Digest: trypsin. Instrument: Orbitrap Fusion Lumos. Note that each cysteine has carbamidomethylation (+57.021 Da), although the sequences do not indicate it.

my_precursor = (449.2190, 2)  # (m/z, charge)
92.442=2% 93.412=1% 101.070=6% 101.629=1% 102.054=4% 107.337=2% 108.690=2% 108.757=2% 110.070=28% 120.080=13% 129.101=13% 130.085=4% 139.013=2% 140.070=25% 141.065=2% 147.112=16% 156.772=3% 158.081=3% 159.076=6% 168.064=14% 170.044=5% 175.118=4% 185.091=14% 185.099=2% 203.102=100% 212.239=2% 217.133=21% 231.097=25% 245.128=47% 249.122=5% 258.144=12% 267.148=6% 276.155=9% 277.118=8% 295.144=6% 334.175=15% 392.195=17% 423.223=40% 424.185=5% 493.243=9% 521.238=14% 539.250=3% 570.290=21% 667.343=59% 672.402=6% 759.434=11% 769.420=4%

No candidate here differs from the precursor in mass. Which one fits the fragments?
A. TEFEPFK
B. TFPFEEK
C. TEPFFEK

C.

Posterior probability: 99%
Interpreted peaks:
ion	m/z
y1 +K	147.112
y2 +E	276.155
y3 +F	423.223
y4 +F	570.290
y5 +P	667.343
y5 2+	334.175
b2 +TE	231.097
y1-H2O	129.101
y1-NH3	130.085
y2-H2O	258.144
a2	203.102
internal-PF-CO	217.133
internal-PF	245.128
internal-FE-CO	249.122
internal-FF-CO	267.148
internal-FE	277.118
internal-FF	295.144
internal-PFF	392.195
internal-FFE	424.185
internal-EPFF	521.238
imm. E	102.054
imm. F	120.080